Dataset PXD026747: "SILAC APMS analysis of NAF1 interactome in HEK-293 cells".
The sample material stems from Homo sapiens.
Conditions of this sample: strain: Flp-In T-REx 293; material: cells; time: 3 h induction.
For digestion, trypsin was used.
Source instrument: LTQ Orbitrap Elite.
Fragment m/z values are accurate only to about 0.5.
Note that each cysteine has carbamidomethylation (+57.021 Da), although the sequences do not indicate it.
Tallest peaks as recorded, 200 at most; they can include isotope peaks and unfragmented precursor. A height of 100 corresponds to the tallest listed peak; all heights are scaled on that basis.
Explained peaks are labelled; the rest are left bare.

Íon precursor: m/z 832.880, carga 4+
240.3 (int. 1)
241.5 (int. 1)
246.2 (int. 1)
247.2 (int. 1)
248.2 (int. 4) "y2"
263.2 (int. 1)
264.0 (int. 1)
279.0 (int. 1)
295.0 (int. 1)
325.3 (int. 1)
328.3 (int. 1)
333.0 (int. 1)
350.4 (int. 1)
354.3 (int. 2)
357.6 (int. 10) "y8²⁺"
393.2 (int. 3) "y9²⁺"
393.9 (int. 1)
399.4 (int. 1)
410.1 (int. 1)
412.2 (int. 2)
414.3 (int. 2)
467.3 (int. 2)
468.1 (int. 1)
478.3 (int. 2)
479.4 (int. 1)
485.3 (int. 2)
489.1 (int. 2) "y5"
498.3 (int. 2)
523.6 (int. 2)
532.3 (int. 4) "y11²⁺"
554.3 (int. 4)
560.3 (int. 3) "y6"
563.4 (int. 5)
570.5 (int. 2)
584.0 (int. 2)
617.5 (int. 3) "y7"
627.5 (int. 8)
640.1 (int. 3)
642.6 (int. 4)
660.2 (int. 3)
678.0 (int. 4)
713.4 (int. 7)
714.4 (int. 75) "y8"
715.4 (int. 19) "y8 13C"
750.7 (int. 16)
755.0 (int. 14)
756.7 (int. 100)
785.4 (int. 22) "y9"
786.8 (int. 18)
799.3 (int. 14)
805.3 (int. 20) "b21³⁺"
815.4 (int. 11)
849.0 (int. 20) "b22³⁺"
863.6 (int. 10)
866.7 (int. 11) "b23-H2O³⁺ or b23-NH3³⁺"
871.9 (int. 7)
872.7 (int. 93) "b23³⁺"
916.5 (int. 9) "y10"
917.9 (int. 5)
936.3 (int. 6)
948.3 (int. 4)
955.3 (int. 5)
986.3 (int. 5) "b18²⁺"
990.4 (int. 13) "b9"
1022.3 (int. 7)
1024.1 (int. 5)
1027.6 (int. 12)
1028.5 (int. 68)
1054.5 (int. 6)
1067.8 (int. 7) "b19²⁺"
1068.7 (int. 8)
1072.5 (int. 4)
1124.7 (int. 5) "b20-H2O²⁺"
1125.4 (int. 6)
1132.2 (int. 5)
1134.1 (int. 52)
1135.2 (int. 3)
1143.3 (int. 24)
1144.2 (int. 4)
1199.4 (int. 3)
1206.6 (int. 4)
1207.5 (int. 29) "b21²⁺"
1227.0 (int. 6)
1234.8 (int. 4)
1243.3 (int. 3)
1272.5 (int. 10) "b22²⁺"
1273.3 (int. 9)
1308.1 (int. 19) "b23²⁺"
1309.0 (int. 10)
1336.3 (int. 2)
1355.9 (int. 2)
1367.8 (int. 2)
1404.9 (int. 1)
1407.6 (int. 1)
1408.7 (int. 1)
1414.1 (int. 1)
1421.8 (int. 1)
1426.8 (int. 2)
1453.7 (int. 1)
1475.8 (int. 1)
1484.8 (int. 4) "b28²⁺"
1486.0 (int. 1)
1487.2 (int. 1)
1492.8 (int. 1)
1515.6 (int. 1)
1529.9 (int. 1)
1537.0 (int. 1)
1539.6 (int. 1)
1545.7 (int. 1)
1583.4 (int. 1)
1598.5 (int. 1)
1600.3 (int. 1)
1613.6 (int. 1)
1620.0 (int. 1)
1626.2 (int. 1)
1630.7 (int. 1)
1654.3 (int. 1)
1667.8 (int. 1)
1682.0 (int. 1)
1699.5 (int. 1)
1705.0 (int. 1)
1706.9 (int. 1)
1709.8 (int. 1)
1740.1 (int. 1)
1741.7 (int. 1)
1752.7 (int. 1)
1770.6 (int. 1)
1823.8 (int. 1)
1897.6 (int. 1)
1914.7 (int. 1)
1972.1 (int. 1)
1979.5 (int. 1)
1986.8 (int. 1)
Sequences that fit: {"APDTNK(+4.03)EDDSK(+4.03)DNDSESDYMFMAPGAGAIPK(+4.03)": "90%"}
Modifications: a SILAC label on K6, a SILAC label on K11 and a SILAC label on K31
Molecular formula: C138H198[2H]12N36O55S2
Calculated mass: 3327.4937 Da
Backbone bonds with an ion: 12 of 30
Neutral mass: 3327.491 Da
Order not fixed by the main ion series: A1-D9, S10-D18, G27-A28, P30-K31